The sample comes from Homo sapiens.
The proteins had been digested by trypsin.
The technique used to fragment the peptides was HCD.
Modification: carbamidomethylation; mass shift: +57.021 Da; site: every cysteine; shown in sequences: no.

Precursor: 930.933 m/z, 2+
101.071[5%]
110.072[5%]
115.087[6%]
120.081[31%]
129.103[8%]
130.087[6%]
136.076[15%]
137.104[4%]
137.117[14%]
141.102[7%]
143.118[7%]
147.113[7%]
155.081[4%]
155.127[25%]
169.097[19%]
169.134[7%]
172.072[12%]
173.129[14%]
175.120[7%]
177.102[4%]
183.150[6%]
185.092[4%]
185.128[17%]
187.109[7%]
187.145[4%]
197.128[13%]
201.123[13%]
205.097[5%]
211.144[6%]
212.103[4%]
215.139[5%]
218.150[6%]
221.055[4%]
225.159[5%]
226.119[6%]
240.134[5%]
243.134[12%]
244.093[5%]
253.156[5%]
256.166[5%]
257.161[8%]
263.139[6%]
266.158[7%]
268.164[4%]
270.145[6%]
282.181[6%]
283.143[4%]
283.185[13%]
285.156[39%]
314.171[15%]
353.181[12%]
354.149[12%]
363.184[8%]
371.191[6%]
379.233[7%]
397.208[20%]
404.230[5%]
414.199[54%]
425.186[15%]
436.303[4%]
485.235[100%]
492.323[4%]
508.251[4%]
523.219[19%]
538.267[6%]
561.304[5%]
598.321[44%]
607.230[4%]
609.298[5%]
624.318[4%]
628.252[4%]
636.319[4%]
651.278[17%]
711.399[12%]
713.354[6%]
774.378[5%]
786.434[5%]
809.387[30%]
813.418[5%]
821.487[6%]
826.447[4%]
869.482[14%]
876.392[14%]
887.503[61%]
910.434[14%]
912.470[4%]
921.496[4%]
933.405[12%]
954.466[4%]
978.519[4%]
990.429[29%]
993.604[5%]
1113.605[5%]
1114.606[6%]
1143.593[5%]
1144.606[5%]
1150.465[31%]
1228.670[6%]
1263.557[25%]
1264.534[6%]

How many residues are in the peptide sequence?
Its length is 18 residues.

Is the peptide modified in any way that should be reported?
Yes, the following: carbamylation on the N-terminus.

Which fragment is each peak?
147.113,y1
363.184,y3
523.219,y4
651.278,y6
876.392,y8
933.405,y9
990.429,y10
1150.465,y11
1263.557,y12
172.072,b2
285.156,b3
414.199,b4
485.235,b5
598.321,b6
711.399,b7
129.103,y1-H2O
130.087,y1-NH3
910.434,b9-H2O
257.161,a3
212.103,internal-GGP
283.143,internal-GPQ
314.171,internal-ALE
101.071,immonium Q

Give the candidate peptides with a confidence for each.
(carb)-GALEALLCGGPQGACSEK, 0.99

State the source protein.
Marginal zone B- and B1-cell-specific protein (MZB1, Q8WU39), residues 164 to 181.

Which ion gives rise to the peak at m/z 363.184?
For m/z 363.184, the assignment is y3: the last 3 residues (SEK), charge 1+.